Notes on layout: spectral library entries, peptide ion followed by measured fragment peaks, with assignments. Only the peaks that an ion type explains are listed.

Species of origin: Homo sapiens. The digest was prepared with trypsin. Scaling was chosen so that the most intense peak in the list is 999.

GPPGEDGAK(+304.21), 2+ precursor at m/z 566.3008
155.081 <57> b2
281.160 <923> a4
305.213 <424> intact tag
309.155 <999> b4
438.197 <311> b5
451.319 <715> y1
562.351 <68> y3-NH3
677.378 <55> y4-NH3
681.282 <72> b8
694.404 <329> y4
805.437 <98> y5-H2O
806.420 <59> y5-NH3
823.447 <385> y5
Probability: 90%